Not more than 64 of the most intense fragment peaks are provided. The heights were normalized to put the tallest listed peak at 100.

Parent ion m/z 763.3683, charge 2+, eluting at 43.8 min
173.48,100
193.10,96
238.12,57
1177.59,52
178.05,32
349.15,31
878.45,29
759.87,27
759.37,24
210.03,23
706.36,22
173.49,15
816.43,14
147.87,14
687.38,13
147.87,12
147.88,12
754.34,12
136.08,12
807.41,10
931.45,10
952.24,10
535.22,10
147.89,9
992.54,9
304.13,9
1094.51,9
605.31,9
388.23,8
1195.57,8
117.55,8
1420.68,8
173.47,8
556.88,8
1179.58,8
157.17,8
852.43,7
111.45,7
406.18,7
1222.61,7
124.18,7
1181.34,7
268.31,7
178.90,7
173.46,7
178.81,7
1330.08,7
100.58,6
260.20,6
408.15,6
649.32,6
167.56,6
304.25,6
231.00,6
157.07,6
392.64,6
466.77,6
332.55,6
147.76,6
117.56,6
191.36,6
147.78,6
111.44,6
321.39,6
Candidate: (+57.02)-YQGELATTC(+57.02)ANLK - 70%; alternatively something unlisted - 30%
Observed mass: 1524.722 Da
Peak assignments: 136.08 is Y immonium | 193.10 is a_1 | 260.20 is y_2 | 349.15 is b_2 | 406.18 is b_3 | 535.22 is b_4 | 605.31 is y_5 | 706.36 is y_6 | 807.41 is y_7 | 878.45 is y_8 | 1177.59 is y_11

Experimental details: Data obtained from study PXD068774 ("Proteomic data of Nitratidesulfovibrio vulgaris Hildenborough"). The analysed material came from Nitratidesulfovibrio vulgaris str. Hildenborough. Cell pellets freeze-thaw lysed, deoxycholate, DTT/IAA, in-solution trypsin digestion, BSA spike, C18 ziptip desalting; nanoLC C18 120-min gradient, Orbitrap Fusion positive mode, CID MS2 in ion trap, label-free. Sample details: strain: Hildenborough DSM 644; material: whole cell pellet; treatment: no sulfamethoxazole; dose: 0 µM; medium: hydrogen, acetate, sulfate; time: day 31, late stationary phase; extract: tryptic digest of crude extract. Digestion was done with trypsin. MS2 spectra: HCD, acquired on Orbitrap Fusion.